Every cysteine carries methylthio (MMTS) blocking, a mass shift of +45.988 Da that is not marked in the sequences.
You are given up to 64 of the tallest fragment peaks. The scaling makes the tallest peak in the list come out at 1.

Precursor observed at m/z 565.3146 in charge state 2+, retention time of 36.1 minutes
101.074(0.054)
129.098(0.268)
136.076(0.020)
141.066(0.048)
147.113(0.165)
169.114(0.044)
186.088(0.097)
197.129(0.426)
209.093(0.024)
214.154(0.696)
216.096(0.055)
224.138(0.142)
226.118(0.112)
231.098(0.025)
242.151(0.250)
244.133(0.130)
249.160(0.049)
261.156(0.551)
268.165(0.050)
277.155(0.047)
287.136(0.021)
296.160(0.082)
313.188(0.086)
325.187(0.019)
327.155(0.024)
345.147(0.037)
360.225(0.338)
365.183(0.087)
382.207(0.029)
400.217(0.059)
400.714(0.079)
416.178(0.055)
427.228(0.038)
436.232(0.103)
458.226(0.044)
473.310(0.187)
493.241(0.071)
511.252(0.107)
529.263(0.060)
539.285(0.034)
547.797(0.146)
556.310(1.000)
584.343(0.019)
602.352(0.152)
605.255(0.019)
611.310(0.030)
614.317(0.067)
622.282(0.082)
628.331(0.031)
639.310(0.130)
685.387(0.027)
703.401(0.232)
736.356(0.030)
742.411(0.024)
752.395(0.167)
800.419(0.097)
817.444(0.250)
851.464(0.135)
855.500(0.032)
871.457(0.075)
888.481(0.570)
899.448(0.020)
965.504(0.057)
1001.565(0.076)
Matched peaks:
556.310: precursor-H2O^2
214.154: a2
888.481: y8
261.156: y2
360.225: y3
242.151: b2
817.444: y7
703.401: y6
473.310: y4
752.395: b7-H2O
147.113: y1
602.352: y5
224.138: b2-H2O
851.464: b8-H2O
244.133: y2-NH3
639.310: b6-H2O
511.252: b5-NH3
436.232: y8-NH3^2
186.088: int(AN)
800.419: y7-NH3
313.188: b3
296.160: b3-NH3
400.714: y7-NH3^2
1001.565: y9
871.457: y8-NH3
400.217: y7-H2O^2
965.504: b9-H2O
216.096: int(NT)
416.178: int(ANTE)
458.226: int(NTEI)
427.228: b4
685.387: y6-H2O
231.098: int(TE)
287.136: int(ANT)
584.343: y5-H2O
Candidates, best first:
- QLANTEIVNK (very high)
Modified residues: none | Mass error: +0.7 ppm | Share of listed intensity explained: 76% | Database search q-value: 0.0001 | Protein: Uncharacterized protein (PSON_ATCC_30995.1.T0880154, A0A8S1PVU4) | Location: 315-324 | Measured neutral mass: 1128.615 Da | Order not shown by the fragments: none

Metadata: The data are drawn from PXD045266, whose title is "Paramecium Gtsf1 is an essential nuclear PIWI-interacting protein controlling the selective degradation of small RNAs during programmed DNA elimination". Organism: Paramecium triaurelia. Sample conditions: strain: 51; material: whole cells; time: about 1.5 h before onset of autogamy; extract: anti-FLAG immunoprecipitation. Cleavage enzyme: trypsin. Data were collected on LTQ Orbitrap Elite.